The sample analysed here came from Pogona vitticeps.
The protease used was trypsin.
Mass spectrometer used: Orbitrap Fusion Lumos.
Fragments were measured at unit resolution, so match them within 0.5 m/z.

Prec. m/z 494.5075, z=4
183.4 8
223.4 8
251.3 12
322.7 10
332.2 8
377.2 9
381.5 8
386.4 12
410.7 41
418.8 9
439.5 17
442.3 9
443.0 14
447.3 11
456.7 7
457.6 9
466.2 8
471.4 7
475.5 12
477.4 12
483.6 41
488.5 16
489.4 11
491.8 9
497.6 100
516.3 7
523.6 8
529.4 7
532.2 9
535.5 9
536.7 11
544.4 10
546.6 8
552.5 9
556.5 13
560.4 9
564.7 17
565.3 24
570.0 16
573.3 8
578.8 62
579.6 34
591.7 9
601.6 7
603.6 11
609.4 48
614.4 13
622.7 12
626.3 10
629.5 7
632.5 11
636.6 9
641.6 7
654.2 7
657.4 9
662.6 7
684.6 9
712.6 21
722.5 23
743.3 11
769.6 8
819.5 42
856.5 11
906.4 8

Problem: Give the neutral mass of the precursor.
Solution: 1974.001 Da, i.e. (m/z − 1.00728) × 4.

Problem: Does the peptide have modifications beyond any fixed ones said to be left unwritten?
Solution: No, none.

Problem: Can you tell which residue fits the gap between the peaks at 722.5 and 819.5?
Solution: Measured gap 97.0 versus residue mass 97.1: a match to proline (P).

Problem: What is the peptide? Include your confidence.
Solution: HLKQYGEHYPLGLYEK
ID confidence: confident, 99%
Competing matches: nothing close

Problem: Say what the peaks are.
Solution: 552.5 y_4; 609.4 y_5; 722.5 y_6; 819.5 y_7; 491.8 y_8^2; 560.4 y_9^2; 251.3 b_2; 856.5 b_7; 497.6 b_8^2; 578.8 b_9^2; 712.6 b_12^2; 488.5 b_8-18^2; 223.4 a_2